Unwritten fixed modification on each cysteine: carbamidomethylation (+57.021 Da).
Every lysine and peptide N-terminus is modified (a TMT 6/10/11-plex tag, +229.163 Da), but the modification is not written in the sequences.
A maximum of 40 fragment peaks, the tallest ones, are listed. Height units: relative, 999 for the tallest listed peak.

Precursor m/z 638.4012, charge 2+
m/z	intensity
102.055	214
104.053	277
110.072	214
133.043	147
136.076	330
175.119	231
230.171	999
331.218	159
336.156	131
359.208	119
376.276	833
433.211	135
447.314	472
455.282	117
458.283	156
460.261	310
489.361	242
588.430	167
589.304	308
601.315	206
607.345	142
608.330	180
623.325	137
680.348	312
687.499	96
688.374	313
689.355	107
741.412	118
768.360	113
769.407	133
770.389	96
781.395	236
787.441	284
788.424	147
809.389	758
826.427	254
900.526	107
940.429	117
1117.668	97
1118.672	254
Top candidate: TEEVVLK (confidence 99%)
PTMs: only the fixed ones
Formula: C52[13C]8H104N10[15N]2O17
Precursor error: +2.1 ppm
Matched intensity: 41%
Cleavages seen: 6 of 6
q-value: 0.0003
Matched peaks: 102.06 is immonium E, 230.17 is whole tag, 331.22 is b1, 376.28 is y1, 460.26 is b2, 489.36 is y2, 588.43 is y3, 589.30 is b3, 687.50 is y4, 688.37 is b4, 787.44 is b5, 900.53 is b6
Probable second peptide in the scan: ETYGEM[Oxidation]ADCCAK, 3+, precursor 636.96. Ions: 447.31 is y2, 607.35 is y3, 623.33 is b3, 680.35 is b4, 809.39 is b5

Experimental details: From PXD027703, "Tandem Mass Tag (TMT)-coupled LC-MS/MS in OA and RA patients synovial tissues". The sample was taken from Homo sapiens. Sample details: run type: fraction series; material: synovial tissue; mixed groups: rheumatoid arthritis pools and osteoarthritis pools; extract: high pH reversed-phase peptide fraction. Digestion enzyme: trypsin. Mass spectrometer Q Exactive, fragmentation HCD.